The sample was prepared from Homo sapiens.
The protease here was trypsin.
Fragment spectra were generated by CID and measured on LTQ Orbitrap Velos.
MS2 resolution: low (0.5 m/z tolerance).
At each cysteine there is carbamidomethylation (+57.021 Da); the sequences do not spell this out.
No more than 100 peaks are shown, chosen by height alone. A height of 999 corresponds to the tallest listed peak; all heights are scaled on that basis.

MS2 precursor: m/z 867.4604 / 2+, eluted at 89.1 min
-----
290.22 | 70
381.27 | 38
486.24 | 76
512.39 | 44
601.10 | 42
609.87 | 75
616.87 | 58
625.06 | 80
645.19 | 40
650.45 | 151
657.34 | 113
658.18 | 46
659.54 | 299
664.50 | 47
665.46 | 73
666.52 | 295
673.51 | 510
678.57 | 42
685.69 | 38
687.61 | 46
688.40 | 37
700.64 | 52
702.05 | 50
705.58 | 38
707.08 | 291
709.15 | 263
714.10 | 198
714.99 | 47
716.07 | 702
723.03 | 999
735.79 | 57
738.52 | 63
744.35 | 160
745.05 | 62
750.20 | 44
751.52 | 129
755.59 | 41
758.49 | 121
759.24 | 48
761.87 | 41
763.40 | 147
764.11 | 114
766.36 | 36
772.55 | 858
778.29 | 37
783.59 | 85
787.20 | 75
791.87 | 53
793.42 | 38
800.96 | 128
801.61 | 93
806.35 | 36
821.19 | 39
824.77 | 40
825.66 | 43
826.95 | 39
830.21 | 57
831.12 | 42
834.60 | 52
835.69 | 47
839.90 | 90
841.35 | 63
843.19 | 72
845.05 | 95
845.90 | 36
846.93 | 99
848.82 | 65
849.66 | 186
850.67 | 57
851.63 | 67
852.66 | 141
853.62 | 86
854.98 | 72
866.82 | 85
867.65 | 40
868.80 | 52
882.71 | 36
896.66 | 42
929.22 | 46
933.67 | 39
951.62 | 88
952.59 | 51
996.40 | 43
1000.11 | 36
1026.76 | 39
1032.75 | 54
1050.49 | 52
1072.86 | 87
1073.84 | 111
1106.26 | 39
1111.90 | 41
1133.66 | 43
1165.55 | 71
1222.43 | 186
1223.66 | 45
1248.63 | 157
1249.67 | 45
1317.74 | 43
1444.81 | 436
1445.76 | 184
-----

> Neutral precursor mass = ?
The neutral mass is 1732.906 Da, from (m/z − 1.00728) × 2.

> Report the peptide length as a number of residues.
17 residues in total.

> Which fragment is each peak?
ion	m/z
y3	290.22
b4-H2O	381.27
y5	486.24
b5	512.39
y13-H2O 2+	659.54
b7-H2O	666.52
b13 2+	673.51
b14 2+	723.03
y7	738.52
b15 2+	772.55
b8	783.59
b16 2+	800.96
b9	882.71
y9	951.62
y9 isotope	952.59
y10	1050.49
b11	1133.66
y11	1165.55
y12	1222.43
b12	1248.63
b12 isotope	1249.67
b14	1444.81
b14 isotope	1445.76

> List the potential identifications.
1. LITAIGDVVNHDPVVGD (0.99)

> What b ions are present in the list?
b5, b8, b9, b11, b12, b13, b14, b15 and b16.

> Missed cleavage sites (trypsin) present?
Zero.

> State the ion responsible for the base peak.
m/z: 723.03 | Ion: b14 2+ | Description: the first 14 residues (LITAIGDVVNHDPV), charge 2+

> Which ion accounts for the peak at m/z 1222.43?
m/z 1222.43 corresponds to y12, i.e. the last 12 residues (GDVVNHDPVVGD), charge 1+.